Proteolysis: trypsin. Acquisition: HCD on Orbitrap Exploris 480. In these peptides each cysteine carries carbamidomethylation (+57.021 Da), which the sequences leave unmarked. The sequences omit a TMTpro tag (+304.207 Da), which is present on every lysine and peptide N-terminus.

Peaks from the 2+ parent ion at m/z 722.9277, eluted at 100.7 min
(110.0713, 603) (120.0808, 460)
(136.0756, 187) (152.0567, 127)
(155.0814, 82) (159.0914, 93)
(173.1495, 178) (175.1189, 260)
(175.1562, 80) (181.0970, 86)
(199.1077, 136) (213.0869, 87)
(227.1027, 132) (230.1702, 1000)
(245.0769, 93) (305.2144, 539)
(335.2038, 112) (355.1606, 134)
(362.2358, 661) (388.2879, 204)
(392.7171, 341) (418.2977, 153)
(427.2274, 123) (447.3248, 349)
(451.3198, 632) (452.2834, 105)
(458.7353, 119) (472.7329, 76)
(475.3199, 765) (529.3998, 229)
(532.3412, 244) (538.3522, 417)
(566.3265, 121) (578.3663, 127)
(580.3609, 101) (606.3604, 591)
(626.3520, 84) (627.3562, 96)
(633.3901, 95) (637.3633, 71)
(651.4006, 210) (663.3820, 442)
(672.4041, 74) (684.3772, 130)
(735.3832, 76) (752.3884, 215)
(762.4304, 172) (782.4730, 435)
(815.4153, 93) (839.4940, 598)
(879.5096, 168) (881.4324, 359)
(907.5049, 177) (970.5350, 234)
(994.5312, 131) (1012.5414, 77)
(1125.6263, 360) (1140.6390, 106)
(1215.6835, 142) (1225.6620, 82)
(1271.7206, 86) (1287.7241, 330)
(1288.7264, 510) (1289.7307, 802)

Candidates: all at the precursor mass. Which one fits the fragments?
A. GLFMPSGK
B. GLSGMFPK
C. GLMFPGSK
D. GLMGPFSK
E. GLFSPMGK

Option D: GLMGPFSK. The counts of b and y ions that match are 5 for A, 5 for B, 9 for C, 11 for D and 5 for E.

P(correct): 99%
Fragment assignments: 120.0808 [immonium F] | 305.2144 [whole tag] | 362.2358 [b1] | 447.3248 [a2] | 451.3198 [y1] | 475.3199 [b2] | 538.3522 [y2] | 578.3663 [a3] | 606.3604 [b3] | 663.3820 [b4] | 782.4730 [y4] | 839.4940 [y5] | 879.5096 [a6] | 907.5049 [b6] | 970.5350 [y6] | 994.5312 [b7]
Further peaks fit a co-eluting peptide: FNADEFEDM(ox)VAEK, 3+, precursor 723.69. Ions: 566.3265 [b2] | 580.3609 [y2] | 637.3633 [b3] | 651.4006 [y3] | 752.3884 [b4] | 881.4324 [b5]